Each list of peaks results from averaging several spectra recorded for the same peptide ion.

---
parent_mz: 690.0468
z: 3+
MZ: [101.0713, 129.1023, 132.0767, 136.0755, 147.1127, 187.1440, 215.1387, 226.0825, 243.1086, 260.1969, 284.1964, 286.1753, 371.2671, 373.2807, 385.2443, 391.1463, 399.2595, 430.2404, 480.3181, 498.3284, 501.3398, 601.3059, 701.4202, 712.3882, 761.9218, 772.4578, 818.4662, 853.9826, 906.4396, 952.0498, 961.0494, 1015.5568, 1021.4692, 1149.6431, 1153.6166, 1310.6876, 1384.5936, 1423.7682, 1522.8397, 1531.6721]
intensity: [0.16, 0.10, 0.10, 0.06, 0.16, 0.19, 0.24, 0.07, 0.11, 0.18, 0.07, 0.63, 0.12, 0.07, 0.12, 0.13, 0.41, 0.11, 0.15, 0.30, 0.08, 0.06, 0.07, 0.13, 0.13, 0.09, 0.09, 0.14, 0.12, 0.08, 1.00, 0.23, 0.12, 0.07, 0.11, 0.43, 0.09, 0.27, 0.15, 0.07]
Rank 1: M[Oxidation]TIAIVIGTHGWAAEQLLK [firm]
Elemental formula: C94H154N24O26S; Bond coverage: 13 of 18; Protein: PTS system mannose-specific EIIAB component (manX, P69797); Location: 1-19; Species: Escherichia coli; Residues whose order the peaks leave open: T2-I3, G8-H10, G11-W12, A14-E15
What each peak is:
| m/z | ion |
|---|---|
| 147.1127 | y1 |
| 260.1969 | y2 |
| 373.2807 | y3 |
| 187.1440 | y3²⁺ |
| 501.3398 | y4 |
| 701.4202 | y6 |
| 772.4578 | y7 |
| 1015.5568 | y9 |
| 1310.6876 | y12 |
| 1423.7682 | y13 |
| 712.3882 | y13²⁺ |
| 1522.8397 | y14 |
| 761.9218 | y14²⁺ |
| 818.4662 | y15²⁺ |
| 853.9826 | y16²⁺ |
| 961.0494 | y18²⁺ |
| 129.1023 | y1-H2O |
| 952.0498 | y18-H2O²⁺ |
| 215.1387 | int TI |
| 284.1964 | int AIV |
| 286.1753 | int TIA |
| 399.2595 | int TIAI |
| 101.0713 | immonium Q |

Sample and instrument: The sample analysed here came from Escherichia coli. Fragmentation by HCD.